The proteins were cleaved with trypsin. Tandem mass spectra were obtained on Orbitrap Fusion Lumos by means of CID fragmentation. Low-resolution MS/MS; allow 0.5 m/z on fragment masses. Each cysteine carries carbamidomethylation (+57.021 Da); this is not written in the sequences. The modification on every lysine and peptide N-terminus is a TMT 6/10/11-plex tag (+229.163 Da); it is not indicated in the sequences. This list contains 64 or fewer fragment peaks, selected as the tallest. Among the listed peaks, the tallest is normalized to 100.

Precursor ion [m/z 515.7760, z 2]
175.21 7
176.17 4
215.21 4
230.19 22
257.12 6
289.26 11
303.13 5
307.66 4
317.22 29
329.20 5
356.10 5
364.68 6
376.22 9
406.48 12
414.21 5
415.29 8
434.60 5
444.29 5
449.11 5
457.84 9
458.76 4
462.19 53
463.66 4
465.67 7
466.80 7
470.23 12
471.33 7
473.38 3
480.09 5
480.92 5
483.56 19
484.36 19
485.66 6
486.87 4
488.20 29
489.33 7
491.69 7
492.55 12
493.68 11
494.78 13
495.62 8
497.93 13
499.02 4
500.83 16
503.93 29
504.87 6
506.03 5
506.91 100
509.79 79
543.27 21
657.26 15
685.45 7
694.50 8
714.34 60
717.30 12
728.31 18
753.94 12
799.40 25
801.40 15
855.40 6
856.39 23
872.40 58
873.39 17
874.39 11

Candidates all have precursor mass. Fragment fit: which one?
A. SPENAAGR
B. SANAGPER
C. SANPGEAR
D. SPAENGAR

Best fit: A
How many b and y ions match? 11 for A, 5 for B, 4 for C and 8 for D.

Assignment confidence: confident, 99%
Assigned peaks:
y1+	175.21
a1+	289.26
y3+	303.13
b1+	317.22
b2+	414.21
y5-H2O+	470.23
y5+	488.20
y5+ iso1	489.33
precursor-H2O++	506.91
b3+	543.27
b4+	657.26
y7+	714.34
b5+	728.31
b6+	799.40
b7+	856.39